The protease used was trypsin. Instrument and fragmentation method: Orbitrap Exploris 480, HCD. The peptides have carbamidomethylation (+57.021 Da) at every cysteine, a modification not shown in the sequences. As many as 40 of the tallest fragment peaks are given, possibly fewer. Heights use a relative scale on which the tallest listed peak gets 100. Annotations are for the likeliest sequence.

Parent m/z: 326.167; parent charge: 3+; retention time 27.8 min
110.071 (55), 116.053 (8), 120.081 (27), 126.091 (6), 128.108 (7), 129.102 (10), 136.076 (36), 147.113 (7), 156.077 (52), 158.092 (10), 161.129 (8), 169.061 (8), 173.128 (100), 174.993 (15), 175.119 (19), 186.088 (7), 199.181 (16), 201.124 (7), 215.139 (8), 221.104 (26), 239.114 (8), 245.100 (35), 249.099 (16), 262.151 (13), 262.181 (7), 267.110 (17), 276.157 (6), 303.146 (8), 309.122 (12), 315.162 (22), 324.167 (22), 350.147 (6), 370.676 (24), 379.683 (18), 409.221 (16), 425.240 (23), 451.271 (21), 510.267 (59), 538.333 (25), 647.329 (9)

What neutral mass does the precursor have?
Evaluating 3 × (m/z − 1.00728) gives 975.479 Da.

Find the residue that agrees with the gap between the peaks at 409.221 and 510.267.
The observed gap, 101.046, agrees with the residue mass of threonine (T), 101.048.

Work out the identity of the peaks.
y(1) 175.119, y(2) 262.151, y(3) 409.221, y(4) 510.267, y(5) 647.329, y(5)++ 324.167, b(2) 201.124, y(1)-NH3 158.092, y(5)-H2O++ 315.162, y(6)-H2O++ 379.683, a(2) 173.128, int. HT-H2O 221.104, int. HT 239.114, int. EH-H2O 249.099, int. EH 267.110, immonium H 110.071, immonium F 120.081

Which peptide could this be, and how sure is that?
SLEHTFSR (99%)

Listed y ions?
y1, y2, y3, y4 and y5.

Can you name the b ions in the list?
b2.